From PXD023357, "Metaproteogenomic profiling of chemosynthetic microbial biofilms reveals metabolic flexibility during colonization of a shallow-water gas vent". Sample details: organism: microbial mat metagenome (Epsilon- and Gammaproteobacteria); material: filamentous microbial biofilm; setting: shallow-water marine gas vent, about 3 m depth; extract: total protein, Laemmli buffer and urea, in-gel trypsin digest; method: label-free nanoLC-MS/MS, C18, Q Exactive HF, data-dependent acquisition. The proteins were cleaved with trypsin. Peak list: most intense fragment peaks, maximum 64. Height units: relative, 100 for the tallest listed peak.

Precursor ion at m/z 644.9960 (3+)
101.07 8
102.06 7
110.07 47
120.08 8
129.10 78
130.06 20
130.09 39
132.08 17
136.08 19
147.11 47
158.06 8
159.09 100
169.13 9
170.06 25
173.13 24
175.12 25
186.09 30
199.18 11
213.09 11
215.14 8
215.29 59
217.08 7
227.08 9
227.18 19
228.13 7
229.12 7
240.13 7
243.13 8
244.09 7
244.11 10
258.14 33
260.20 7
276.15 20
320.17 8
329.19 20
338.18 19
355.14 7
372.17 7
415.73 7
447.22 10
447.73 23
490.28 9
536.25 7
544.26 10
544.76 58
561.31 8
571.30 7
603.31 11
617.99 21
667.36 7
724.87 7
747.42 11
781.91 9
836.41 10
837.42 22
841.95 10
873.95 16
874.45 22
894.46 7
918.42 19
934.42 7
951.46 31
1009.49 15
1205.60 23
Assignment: WGQLDKPVN[+0.9840]M[+15.9949]KETIEK
Probability: 99%
Modifications: deamidation on N9 and oxidation on M10
Molecular formula: C85H137N21O28S
Monoisotopic mass: 1931.9663 Da
Precursor mass error: -0.0 ppm
Matched intensity: 44%
Order not fixed by the main ion series: P7-V8, K11-E12, T13-I14
Assigned peaks:
101.07	imm. Q
102.06	imm. E
129.10	y(1)-H2O
130.09	y(1)-NH3
147.11	y(1)
159.09	imm. W
244.11	b(2)
258.14	y(2)-H2O
276.15	y(2)
355.14	b(3)-NH3
372.17	b(3)
415.73	y(7)-CH4SO 2+
447.73	y(7) 2+
490.28	y(4)
603.31	y(10) 2+
667.36	y(11) 2+
724.87	y(12) 2+
747.42	y(6)
841.95	y(15)-CH4SO 2+
873.95	y(15) 2+
874.45	y(15) 2+ 13C
894.46	y(7)
1009.49	y(8)
1205.60	y(10)